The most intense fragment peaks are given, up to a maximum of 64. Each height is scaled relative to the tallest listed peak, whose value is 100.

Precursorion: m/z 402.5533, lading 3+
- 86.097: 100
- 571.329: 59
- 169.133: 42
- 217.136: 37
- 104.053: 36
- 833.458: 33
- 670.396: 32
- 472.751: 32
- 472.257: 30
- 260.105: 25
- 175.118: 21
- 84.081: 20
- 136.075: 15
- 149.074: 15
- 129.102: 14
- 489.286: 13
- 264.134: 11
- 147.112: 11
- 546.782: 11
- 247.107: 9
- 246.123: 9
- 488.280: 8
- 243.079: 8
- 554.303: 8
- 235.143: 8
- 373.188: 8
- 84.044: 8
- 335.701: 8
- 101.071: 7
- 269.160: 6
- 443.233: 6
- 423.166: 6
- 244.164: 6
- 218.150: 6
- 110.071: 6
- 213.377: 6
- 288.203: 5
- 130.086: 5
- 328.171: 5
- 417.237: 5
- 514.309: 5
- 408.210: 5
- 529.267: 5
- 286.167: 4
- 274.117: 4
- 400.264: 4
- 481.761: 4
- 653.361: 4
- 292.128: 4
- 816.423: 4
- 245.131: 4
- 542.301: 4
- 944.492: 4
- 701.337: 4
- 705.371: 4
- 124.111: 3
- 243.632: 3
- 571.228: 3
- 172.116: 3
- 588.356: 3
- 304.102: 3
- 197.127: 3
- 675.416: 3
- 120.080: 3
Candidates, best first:
1. IMQYVGNRPK (prob. 99%)
Molecular formula: C53H88N16O14S
Theoretical neutral mass: 1204.6387 Da
Error: -0.5 ppm
Matched intensity: 67%
Neutral mass: 1204.638 Da
Residues the ladder does not order: none
Ions assigned:
  84.044 immonium Q-NH3
  84.081 immonium K-NH3
  86.097 immonium L/I
  101.071 immonium Q
  104.053 immonium M
  129.102 y1-H2O
  130.086 y1-NH3
  136.075 immonium Y
  147.112 y1
  217.136 a2
  244.164 y2
  245.131 b2
  260.105 internal-MQ
  264.134 internal-QY-CO
  286.167 y5(2+)
  292.128 internal-QY
  328.171 internal-GNR
  335.701 y6(2+)
  373.188 b3
  400.264 y3
  417.237 y7(2+)
  423.166 internal-MQY
  472.751 y8-NH3(2+)
  514.309 y4
  546.782 y9(2+)
  554.303 y5-NH3
  571.329 y5
  670.396 y6
  833.458 y7
  944.492 y8-NH3

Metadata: The biological source of the sample is Maribacter sp. MAR_2009_72. Experimental condition: strain: MAR_2009_72 (DSM 29384); material: cells; medium: HaHa_100V with 0.3 g/L casamino acids; treatment: galactose; dose: 2 g/L; time: harvest at OD600 0.25. Digestion: trypsin. Fragment spectra were generated by HCD and measured on Q Exactive HF.